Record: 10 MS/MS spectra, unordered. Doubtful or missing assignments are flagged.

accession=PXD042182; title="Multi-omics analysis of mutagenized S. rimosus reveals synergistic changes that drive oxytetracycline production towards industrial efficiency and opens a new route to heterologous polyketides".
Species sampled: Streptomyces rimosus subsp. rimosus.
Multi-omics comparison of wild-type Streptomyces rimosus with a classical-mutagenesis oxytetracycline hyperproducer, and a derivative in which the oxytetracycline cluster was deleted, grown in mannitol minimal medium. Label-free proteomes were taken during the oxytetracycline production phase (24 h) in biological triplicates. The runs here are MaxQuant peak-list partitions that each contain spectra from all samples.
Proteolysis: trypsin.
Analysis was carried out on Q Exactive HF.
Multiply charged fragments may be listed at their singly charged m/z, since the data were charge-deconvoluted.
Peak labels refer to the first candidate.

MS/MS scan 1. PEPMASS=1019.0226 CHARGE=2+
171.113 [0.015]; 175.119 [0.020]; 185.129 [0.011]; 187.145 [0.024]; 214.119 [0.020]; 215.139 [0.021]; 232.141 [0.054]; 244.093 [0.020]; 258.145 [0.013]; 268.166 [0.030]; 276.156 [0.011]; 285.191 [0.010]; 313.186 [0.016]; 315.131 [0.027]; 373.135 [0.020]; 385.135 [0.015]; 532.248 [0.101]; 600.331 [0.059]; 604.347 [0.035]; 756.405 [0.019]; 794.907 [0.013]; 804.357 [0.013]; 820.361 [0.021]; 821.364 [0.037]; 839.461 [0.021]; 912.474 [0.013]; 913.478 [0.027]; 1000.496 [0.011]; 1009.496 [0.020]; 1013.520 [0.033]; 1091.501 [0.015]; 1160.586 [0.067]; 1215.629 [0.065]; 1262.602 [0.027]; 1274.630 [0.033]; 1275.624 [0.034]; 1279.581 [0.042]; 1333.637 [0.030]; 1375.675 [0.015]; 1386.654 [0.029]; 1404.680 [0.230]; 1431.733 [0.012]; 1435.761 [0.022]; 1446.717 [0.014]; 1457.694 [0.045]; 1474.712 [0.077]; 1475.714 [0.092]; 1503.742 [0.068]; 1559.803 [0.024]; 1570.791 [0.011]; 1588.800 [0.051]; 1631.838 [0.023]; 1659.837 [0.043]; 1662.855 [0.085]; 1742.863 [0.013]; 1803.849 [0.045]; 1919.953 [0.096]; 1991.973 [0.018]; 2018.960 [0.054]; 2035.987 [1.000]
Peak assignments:
| m/z | ion |
|---|---|
| 276.156 | y3 |
| 214.119 | b3 |
| 313.186 | b4 |
| 600.331 | b6 |
| 912.474 | b9 |
| 1013.520 | b10 |
| 1160.586 | b11 |
| 1274.630 | b12 |
| 1474.712 | b14 |
| 258.145 | y3-H2O |
| 1386.654 | b13-NH3 |
| 1457.694 | b14-NH3 |
| 1742.863 | b17-NH3 |
| 285.191 | a4 |
| 1446.717 | a14 |
| 1009.496 | precursor-NH3^2 |
| 913.478 | b9 isotope |
| 1275.624 | b12 isotope |
| 1475.714 | b14 isotope |
Interpretation: AAAVMRPSQTFNEALATLGS picked at isotope +2
Reliability: about even, 45%
Other candidates: AAAVMRPSQTFN[Deamidated]EALATLGS picked at isotope +1 (about even, 45%)
Either deamidation, or the instrument picked a heavier isotope.
Species: Streptomyces rimosus

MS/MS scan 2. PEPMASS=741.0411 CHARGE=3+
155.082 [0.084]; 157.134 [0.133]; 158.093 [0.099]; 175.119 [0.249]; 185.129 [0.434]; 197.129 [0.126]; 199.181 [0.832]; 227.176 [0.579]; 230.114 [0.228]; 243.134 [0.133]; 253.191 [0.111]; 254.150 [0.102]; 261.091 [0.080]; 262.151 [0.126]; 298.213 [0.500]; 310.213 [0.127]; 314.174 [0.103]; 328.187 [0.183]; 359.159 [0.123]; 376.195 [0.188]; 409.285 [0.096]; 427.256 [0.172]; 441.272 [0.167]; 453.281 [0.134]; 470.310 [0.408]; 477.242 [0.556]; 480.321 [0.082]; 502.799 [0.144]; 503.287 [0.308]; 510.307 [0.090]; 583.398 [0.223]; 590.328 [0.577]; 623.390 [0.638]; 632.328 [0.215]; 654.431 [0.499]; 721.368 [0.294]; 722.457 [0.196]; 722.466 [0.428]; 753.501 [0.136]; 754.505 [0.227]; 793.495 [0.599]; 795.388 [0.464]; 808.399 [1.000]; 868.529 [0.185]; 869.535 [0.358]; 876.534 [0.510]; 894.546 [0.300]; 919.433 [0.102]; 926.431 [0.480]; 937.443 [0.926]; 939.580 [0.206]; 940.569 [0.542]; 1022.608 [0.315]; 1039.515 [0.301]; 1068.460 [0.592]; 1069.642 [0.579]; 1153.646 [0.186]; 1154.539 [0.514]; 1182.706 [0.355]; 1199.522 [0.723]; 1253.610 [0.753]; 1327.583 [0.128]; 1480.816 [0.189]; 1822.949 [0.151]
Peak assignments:
| m/z | ion |
|---|---|
| 175.119 | y1 |
| 262.151 | y2 |
| 376.195 | y3 |
| 477.242 | y4 |
| 590.328 | y5 |
| 721.368 | y6 |
| 808.399 | y7 |
| 937.443 | y8 |
| 1199.522 | y10 |
| 1327.583 | y11 |
| 510.307 | b5 |
| 623.390 | b6 |
| 722.457 | b7 |
| 793.495 | b8 |
| 894.546 | b9 |
| 1022.608 | b10 |
| 1153.646 | b11 |
| 919.433 | y8-H2O |
| 876.534 | b9-H2O |
| 502.799 | b10-H2O^2 |
| 503.287 | b10-NH3^2 |
| 158.093 | a2 |
| 197.129 | int PV |
| 230.114 | int TQ |
| 261.091 | int ME |
| 310.213 | int PVI |
| 409.285 | int PVIV |
| 480.321 | int PVIVA |
Interpretation: NAKPVIVATQMMESMITNSR
Reliability: almost certain, 99%
PTMs: none
Theoretical neutral mass: 2220.1065 Da
Intensity explained: 44%
Species: Streptomyces rimosus

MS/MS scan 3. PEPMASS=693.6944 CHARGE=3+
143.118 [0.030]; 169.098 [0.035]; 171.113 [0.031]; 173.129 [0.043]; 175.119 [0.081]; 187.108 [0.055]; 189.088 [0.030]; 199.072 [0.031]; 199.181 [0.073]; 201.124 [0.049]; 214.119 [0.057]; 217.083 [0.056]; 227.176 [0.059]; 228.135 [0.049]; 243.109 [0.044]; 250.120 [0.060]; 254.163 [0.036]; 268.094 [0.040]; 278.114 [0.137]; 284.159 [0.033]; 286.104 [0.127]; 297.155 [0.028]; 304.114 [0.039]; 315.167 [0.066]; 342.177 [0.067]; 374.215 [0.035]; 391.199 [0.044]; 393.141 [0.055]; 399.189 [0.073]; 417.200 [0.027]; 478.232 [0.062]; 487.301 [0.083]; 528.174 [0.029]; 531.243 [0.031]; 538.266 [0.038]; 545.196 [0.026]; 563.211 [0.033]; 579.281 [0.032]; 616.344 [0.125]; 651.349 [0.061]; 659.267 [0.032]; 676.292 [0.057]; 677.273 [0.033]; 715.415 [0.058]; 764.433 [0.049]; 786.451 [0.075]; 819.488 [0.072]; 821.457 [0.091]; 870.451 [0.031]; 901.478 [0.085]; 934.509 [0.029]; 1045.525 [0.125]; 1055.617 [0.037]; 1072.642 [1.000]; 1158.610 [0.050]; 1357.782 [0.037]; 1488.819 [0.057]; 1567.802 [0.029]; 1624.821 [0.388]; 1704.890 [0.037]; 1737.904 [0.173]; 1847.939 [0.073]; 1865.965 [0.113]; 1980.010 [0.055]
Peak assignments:
| m/z | ion |
|---|---|
| 175.119 | y1 |
| 374.215 | y3 |
| 487.301 | y4 |
| 616.344 | y5 |
| 715.415 | y6 |
| 786.451 | y7 |
| 901.478 | y8 |
| 1567.802 | y14 |
| 1624.821 | y15 |
| 1737.904 | y16 |
| 1865.965 | y17 |
| 1980.010 | y18 |
| 214.119 | b2 |
| 342.177 | b3 |
| 1847.939 | y17-H2O |
Interpretation: VNQIGSLTETLDAVELAQR, carrying a sodium ion in place of a proton (+21.982 Da) at an undetermined site
Reliability: highly likely, 90%
Species: Streptomyces rimosus

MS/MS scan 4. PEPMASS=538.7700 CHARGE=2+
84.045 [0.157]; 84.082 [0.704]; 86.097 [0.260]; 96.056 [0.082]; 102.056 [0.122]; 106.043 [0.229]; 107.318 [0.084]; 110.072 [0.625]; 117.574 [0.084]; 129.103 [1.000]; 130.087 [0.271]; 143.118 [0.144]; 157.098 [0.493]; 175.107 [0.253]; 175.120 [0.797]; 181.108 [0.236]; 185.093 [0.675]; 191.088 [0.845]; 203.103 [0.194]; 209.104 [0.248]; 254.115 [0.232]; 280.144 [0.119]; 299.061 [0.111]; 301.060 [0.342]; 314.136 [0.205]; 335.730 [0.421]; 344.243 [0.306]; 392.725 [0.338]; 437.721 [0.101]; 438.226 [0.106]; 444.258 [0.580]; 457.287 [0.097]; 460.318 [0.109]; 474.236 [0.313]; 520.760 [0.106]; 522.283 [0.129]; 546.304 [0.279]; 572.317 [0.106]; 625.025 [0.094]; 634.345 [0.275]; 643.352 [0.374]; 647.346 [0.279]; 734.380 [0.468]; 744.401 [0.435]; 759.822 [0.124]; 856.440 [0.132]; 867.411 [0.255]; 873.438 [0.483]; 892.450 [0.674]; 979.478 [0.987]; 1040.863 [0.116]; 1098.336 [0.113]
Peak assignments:
| m/z | ion |
|---|---|
| 175.120 | y1 |
| 444.258 | y4 |
| 572.317 | y5 |
| 643.352 | y6 |
| 744.401 | y7 |
| 873.438 | y8 |
| 203.103 | b2 |
| 185.093 | b2-H2O |
| 314.136 | b3-H2O |
| 175.107 | a2 |
| 84.045 | imm(E-H2O) |
| 102.056 | imm(E) |
Interpretation: TTETAQPATR picked at isotope +1
Reliability: highly likely, 90%
PTMs: none
Theoretical neutral mass: 1074.5306 Da
Intensity explained: 27%
Species: Streptomyces rimosus

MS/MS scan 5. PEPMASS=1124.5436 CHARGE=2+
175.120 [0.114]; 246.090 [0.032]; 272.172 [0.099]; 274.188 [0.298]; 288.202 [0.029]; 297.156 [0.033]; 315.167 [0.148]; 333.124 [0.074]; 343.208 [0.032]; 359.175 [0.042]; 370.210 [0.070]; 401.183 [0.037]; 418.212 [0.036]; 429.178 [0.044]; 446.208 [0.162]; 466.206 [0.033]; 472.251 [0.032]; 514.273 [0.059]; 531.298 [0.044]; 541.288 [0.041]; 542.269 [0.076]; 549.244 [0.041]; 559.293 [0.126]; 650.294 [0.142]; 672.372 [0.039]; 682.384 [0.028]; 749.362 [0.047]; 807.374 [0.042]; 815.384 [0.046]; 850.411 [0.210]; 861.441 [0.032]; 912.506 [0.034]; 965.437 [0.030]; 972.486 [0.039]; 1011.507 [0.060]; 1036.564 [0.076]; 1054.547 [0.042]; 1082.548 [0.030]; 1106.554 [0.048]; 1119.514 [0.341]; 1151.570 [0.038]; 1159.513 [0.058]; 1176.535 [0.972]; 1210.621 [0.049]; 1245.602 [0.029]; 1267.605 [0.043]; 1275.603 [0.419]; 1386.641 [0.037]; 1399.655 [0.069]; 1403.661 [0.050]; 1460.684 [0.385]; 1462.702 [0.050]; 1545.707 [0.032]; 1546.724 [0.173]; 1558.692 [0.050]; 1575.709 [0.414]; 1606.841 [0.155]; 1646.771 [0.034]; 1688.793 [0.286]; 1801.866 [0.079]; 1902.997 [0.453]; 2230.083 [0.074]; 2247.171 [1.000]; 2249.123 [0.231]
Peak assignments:
| m/z | ion |
|---|---|
| 175.120 | y1 |
| 274.188 | y2 |
| 549.244 | y4 |
| 650.294 | y5 |
| 749.362 | y6 |
| 850.411 | y7 |
| 965.437 | y8 |
| 1119.514 | y10 |
| 1176.535 | y11 |
| 1275.603 | y12 |
| 1403.661 | y13 |
| 1460.684 | y14 |
| 1575.709 | y15 |
| 1688.793 | y16 |
| 1801.866 | y17 |
| 315.167 | b3 |
| 446.208 | b4 |
| 559.293 | b5 |
| 672.372 | b6 |
| 972.486 | b9 |
| 1159.513 | y11-NH3 |
| 1386.641 | y13-NH3 |
| 1558.692 | y15-NH3 |
| 297.156 | b3-H2O |
| 429.178 | b4-NH3 |
| 542.269 | b5-NH3 |
| 418.212 | a4 |
| 531.298 | a5 |
| 246.090 | int NM |
| 333.124 | int SNM |
| 359.175 | int NML |
Interpretation: LSNMLLDGQVGPGDTVTC[Carbamidomethyl]DVR picked at isotope +1
Reliability: almost certain, 99%
PTMs: carbamidomethylation on C18
Theoretical neutral mass: 2246.0671 Da
Intensity explained: 60%
Species: Streptomyces rimosus

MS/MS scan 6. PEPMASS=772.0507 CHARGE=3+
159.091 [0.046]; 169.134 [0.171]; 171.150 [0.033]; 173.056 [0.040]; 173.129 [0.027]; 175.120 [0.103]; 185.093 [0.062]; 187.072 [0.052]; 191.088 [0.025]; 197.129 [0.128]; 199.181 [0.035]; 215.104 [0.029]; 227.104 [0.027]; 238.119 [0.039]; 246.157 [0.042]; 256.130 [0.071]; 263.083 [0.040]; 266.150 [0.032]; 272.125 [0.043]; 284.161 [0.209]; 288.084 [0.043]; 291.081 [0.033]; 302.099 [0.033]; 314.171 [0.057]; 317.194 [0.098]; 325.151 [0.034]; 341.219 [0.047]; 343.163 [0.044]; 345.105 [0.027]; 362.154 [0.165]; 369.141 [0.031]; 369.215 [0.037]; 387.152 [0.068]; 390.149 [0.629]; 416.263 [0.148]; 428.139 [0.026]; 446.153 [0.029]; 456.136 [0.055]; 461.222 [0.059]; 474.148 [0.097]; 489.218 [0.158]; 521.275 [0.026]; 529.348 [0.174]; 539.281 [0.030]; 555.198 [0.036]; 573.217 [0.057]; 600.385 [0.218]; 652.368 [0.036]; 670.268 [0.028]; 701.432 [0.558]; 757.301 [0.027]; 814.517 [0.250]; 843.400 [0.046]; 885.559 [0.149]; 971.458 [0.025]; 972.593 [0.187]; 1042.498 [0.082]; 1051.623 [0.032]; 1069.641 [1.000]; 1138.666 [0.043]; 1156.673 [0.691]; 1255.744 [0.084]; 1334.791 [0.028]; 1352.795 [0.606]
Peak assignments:
| m/z | ion |
|---|---|
| 175.120 | y1 |
| 246.157 | y2 |
| 317.194 | y3 |
| 416.263 | y4 |
| 529.348 | y5 |
| 600.385 | y6 |
| 701.432 | y7 |
| 814.517 | y8 |
| 885.559 | y9 |
| 972.593 | y10 |
| 1069.641 | y11 |
| 1156.673 | y12 |
| 1255.744 | y13 |
| 1352.795 | y14 |
| 291.081 | b2 |
| 390.149 | b3 |
| 489.218 | b4 |
| 1051.623 | y11-H2O |
| 1138.666 | y12-H2O |
| 1334.791 | y14-H2O |
| 263.083 | a2 |
| 362.154 | a3 |
| 461.222 | a4 |
| 169.134 | int PV-CO |
| 173.056 | int DG |
| 185.093 | int SP |
| 187.072 | int GE |
| 197.129 | int PV |
| 215.104 | int VD |
| 227.104 | int EP |
| 238.119 | int PSA-H2O |
| 256.130 | int PSA |
| 266.150 | int PVS-H2O |
| 272.125 | int VDG |
| 284.161 | int PVS |
| 288.084 | int DGD |
| 302.099 | int DGE |
| 314.171 | int VVD |
| 343.163 | int SPSA |
| 345.105 | int DGDG |
| 369.215 | int PSAI |
| 387.152 | int VDGD |
| 539.281 | int PVSPSA |
Interpretation: C[Pyro-carbamidomethyl]FVVDGDGEPVSPSAITALVAAR
Reliability: more likely than not, 75%
Other candidates: something else (less likely, 25%)

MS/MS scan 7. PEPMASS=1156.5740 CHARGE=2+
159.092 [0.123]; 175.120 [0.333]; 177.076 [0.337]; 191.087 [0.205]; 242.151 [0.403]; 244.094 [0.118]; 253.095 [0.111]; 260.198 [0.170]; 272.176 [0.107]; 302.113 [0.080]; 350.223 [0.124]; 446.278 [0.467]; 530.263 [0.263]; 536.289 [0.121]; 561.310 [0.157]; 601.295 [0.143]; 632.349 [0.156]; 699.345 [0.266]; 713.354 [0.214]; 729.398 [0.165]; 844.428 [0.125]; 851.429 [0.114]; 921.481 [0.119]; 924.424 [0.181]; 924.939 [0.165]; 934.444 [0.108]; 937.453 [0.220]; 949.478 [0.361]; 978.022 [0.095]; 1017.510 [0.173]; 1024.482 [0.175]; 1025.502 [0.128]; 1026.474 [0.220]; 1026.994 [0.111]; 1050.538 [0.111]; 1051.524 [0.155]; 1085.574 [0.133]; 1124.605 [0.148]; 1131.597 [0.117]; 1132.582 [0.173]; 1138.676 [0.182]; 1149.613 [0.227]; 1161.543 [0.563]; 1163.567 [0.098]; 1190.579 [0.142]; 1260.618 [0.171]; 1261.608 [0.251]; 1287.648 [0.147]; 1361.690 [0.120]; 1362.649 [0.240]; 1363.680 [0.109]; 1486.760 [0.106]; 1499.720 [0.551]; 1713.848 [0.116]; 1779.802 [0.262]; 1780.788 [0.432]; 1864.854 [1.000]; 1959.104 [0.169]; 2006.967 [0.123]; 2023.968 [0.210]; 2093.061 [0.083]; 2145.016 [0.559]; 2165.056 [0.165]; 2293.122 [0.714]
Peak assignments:
| m/z | ion |
|---|---|
| 260.198 | y2 |
| 446.278 | y3 |
| 561.310 | y4 |
| 632.349 | y5 |
| 937.453 | y8 |
| 1024.482 | y9 |
| 1161.543 | y10 |
| 1260.618 | y11 |
| 242.151 | b3 |
| 713.354 | b7 |
| 949.478 | b9 |
| 1050.538 | b10 |
| 1149.613 | b11 |
| 1864.854 | b18 |
| 1026.474 | y18-NH3^2 |
| 2165.056 | y19-NH3 |
| 1131.597 | b11-H2O |
| 1132.582 | b11-NH3 |
| 924.424 | b18-NH3^2 |
| 921.481 | a9 |
| 159.092 | imm(W) |
Interpretation: AGLLNEDVHTVHSSSMADWLK picked at isotope +2
Reliability: highly likely, 90%
PTMs: none
Theoretical neutral mass: 2309.1110 Da
Intensity explained: 39%
Species: Streptomyces rimosus

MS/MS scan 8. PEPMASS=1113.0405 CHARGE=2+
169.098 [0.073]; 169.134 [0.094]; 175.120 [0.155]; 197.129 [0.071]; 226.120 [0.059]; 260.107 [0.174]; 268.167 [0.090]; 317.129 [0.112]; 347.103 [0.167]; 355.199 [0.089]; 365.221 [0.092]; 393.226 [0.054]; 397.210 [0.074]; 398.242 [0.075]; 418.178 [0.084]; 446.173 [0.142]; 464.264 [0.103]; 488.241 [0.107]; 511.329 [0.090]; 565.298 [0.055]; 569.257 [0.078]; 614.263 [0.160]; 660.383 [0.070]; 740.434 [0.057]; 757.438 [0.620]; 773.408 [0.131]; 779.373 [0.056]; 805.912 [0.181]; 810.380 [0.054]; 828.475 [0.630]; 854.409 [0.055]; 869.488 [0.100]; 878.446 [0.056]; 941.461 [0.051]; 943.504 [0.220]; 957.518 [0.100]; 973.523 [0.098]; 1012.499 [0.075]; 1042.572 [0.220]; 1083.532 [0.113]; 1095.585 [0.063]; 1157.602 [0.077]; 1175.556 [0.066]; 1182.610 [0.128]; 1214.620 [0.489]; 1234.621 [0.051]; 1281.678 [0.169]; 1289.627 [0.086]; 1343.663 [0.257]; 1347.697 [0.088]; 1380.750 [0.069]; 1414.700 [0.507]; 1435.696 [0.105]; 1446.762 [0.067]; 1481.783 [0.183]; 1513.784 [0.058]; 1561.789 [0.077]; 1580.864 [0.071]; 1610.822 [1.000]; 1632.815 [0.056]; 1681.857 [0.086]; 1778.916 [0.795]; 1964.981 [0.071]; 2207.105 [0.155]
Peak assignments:
| m/z | ion |
|---|---|
| 175.120 | y1 |
| 393.226 | y3 |
| 464.264 | y4 |
| 660.383 | y6 |
| 757.438 | y7 |
| 828.475 | y8 |
| 943.504 | y9 |
| 1042.572 | y10 |
| 1157.602 | y11 |
| 1214.620 | y12 |
| 1343.663 | y13 |
| 1414.700 | y14 |
| 1610.822 | y16 |
| 805.912 | y16^2 |
| 1681.857 | y17 |
| 1778.916 | y18 |
| 1964.981 | y20 |
| 260.107 | b2 |
| 317.129 | b3 |
| 446.173 | b4 |
| 614.263 | b6 |
| 810.380 | b8 |
| 418.178 | a4 |
| 169.098 | int PA |
| 169.134 | int PV-CO |
| 197.129 | int PV |
| 268.167 | int APV |
| 347.103 | int C[Carbamidomethyl]GE |
| 365.221 | int PAPV |
| 397.210 | int PVAE |
| 565.298 | int PAPVAE |
| 569.257 | int PVAEGD |
Interpretation: VC[Carbamidomethyl]GEPAPVAEGDVDAPPVAAFR picked at isotope +1
Reliability: almost certain, 99%
PTMs: carbamidomethylation on C2
Theoretical neutral mass: 2223.0630 Da
Intensity explained: 72%
Species: Streptomyces rimosus

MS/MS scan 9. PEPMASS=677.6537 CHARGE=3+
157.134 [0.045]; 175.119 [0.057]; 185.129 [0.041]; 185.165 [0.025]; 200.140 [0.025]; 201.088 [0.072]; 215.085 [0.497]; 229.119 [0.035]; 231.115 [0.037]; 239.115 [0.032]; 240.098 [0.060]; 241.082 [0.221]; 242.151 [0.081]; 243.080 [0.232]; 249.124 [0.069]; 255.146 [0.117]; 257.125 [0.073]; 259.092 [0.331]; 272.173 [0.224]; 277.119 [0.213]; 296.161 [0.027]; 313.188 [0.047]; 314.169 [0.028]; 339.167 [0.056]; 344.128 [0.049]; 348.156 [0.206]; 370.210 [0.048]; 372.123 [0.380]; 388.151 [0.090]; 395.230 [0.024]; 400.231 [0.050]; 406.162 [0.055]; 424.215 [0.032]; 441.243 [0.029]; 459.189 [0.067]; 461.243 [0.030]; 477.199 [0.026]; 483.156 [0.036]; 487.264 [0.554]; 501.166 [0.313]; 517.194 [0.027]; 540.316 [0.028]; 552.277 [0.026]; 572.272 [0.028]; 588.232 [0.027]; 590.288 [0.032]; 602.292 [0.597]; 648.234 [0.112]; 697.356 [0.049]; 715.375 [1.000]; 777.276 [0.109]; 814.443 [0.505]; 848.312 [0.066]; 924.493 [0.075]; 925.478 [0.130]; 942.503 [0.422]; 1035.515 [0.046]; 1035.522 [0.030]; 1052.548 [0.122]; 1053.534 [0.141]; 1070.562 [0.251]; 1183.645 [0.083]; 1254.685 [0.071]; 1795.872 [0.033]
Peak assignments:
| m/z | ion |
|---|---|
| 175.119 | y1 |
| 272.173 | y2 |
| 400.231 | y3 |
| 487.264 | y4 |
| 602.292 | y5 |
| 715.375 | y6 |
| 814.443 | y7 |
| 942.503 | y8 |
| 1070.562 | y9 |
| 1183.645 | y10 |
| 1254.685 | y11 |
| 243.080 | b2 |
| 372.123 | b3 |
| 501.166 | b4 |
| 648.234 | b5 |
| 777.276 | b6 |
| 848.312 | b7 |
| 255.146 | y2-NH3 |
| 924.493 | y8-H2O |
| 925.478 | y8-NH3 |
| 1052.548 | y9-H2O |
| 1053.534 | y9-NH3 |
| 483.156 | b4-H2O |
| 215.085 | a2 |
| 344.128 | a3 |
| 157.134 | int AL-CO |
| 185.129 | int AL |
| 201.088 | int EA |
| 229.119 | int VE |
| 241.082 | int EE-H2O |
| 242.151 | int LQ |
| 249.124 | int EF-CO |
| 257.125 | int QQ |
| 259.092 | int EE |
| 277.119 | int EF |
| 313.188 | int ALQ |
| 348.156 | int FEA |
| 370.210 | int LQQ |
| 388.151 | int EEF-H2O |
| 406.162 | int EEF |
| 461.243 | int FEAL |
| 477.199 | int EFEA |
Interpretation: C[Pyro-carbamidomethyl]VEEFEALQQVLDSQPR
Reliability: more likely than not, 75%
Other candidates: something else (less likely, 25%)

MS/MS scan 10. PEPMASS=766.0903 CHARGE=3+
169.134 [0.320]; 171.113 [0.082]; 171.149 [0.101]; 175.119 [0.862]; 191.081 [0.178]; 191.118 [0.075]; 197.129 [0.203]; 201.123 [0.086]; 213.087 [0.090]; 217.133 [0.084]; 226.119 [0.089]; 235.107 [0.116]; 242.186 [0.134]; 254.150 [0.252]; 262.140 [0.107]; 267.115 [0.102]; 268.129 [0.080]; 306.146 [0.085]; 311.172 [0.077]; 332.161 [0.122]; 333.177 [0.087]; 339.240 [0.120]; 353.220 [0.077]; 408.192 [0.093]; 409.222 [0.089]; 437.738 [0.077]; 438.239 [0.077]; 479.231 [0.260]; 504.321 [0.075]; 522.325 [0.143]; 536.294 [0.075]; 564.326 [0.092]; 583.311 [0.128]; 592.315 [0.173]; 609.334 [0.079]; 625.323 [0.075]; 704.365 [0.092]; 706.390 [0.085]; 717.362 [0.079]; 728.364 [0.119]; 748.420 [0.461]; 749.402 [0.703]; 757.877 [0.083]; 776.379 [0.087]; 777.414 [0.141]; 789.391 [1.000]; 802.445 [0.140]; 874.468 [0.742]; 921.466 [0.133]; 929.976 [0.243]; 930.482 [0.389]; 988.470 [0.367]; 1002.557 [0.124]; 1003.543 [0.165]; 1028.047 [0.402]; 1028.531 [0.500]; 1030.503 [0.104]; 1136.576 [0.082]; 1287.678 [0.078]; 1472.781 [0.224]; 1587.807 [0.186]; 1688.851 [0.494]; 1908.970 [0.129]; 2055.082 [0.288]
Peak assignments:
| m/z | ion |
|---|---|
| 262.140 | y2 |
| 333.177 | y3 |
| 609.334 | y5 |
| 777.414 | y7 |
| 874.468 | y8 |
| 437.738 | y8^2 |
| 1002.557 | y9 |
| 1287.678 | y12 |
| 1472.781 | y14 |
| 1587.807 | y15 |
| 1688.851 | y16 |
| 929.976 | y18^2 |
| 2055.082 | y20 |
| 1028.047 | y20^2 |
| 242.186 | b2 |
| 339.240 | b3 |
| 921.466 | y18-NH3^2 |
| 254.150 | int PVG |
| 332.161 | int PAY |
| 583.311 | int PVGITN[Deamidated] |
| 438.239 | y8^2 isotope |
| 930.482 | y18^2 isotope |
Interpretation: IKPVGITN[Deamidated]GQGLDKPPAYLADK
Reliability: almost certain, 98%
PTMs: deamidation on N8
Theoretical neutral mass: 2295.2474 Da
Intensity explained: 37%
Species: Streptomyces rimosus